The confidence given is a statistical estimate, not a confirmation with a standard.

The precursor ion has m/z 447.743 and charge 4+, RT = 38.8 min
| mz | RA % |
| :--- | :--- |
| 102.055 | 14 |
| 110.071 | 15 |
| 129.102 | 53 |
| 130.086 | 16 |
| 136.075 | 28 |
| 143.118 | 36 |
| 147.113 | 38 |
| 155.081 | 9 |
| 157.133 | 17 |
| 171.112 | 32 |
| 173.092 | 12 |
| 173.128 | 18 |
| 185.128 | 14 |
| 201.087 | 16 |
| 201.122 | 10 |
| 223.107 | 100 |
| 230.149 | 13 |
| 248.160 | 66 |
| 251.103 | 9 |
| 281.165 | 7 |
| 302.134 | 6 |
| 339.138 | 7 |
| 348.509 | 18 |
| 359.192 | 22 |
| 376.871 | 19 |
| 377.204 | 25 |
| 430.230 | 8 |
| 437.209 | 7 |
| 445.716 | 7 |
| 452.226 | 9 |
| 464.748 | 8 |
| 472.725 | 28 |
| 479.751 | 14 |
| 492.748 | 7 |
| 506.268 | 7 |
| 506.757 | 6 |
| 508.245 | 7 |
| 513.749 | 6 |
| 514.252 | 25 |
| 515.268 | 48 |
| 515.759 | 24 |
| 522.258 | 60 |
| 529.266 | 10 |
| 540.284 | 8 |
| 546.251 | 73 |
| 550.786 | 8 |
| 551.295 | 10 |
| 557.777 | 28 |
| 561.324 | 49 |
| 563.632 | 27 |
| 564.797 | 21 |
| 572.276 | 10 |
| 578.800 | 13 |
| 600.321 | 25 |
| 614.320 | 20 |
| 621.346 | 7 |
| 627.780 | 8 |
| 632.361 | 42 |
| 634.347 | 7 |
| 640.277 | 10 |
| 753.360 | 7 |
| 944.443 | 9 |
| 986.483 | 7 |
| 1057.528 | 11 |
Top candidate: VAETRKDQDIAIAETK, 99%
Modifications: none
Elemental formula: C75H130N22O28
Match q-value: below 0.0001
Neutral mass: 1786.943 Da
Residues the ladder does not order: E3-Q8, I12-A13
Annotated peaks: 102.055 = E immonium | 129.102 = y1-H2O+ | 130.086 = y1-NH3+ | 143.118 = a2+ | 147.113 = y1+ | 171.112 = b2+ | 230.149 = y2-H2O+ | 248.160 = y2+ | 281.165 = y5++ | 302.134 = internal AET | 348.509 = b9+++ | 359.192 = y3-H2O+ | 377.204 = y3+ | 430.230 = y4-H2O+ | 464.748 = b8++ | 513.749 = b9-NH3++ | 522.258 = b9++ | 561.324 = y5+ | 563.632 = y15+++ | 578.800 = b10++ | 614.320 = b11++ | 632.361 = y6+

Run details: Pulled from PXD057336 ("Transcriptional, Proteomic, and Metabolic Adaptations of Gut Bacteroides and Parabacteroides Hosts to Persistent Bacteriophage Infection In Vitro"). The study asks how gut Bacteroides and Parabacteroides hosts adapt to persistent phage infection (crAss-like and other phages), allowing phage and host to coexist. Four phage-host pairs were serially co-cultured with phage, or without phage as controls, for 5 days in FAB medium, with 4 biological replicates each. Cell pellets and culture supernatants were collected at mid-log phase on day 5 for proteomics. Proteolysis: trypsin. Measured on Orbitrap Exploris 480 (HCD).